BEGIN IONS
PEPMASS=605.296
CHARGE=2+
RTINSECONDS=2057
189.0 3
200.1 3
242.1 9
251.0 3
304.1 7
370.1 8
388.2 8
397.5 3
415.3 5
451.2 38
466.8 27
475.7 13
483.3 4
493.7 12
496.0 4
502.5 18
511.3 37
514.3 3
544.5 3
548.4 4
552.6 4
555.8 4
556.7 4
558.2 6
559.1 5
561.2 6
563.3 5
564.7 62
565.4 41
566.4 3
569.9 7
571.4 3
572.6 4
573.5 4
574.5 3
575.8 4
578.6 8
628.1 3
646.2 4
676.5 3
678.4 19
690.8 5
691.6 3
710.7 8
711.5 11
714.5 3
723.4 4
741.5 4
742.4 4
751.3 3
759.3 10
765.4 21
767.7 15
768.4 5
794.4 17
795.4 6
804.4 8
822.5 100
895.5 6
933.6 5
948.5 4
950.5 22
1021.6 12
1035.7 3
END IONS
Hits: {"STAQGSNIFER": "99%"}
Explained intensity: 53%
Bonds covered: 8 of 10
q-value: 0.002
Source protein: Syndecan-4 (Sdc4, O35988)
Neutral mass: 1208.577 Da
Ions assigned: b(3)-H2O (242.1), y(2) (304.1), b(4)-H2O (370.1), b(4) (388.2), y(3) (451.2), y(8)-H2O++ (466.8), y(8)++ (475.7), y(9)-H2O++ (502.5), y(9)++ (511.3), b(6)-H2O (514.3), b(7) (646.2), y(5) (678.4), b(8)-H2O (741.5), b(8) (759.3), y(6) (765.4), y(7)-H2O (804.4), y(7) (822.5), y(8) (950.5), y(9) (1021.6)

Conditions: The study's record names Mus musculus and Rattus norvegicus. Experimental condition: material: brain membrane fraction; treatment: affinity purification with anti-NRX1-3; method: Orbitrap Elite, CID top10. Digestion protease: trypsin. Precursors were fragmented using CID. The fragment scans are low resolution (about ±0.5 m/z).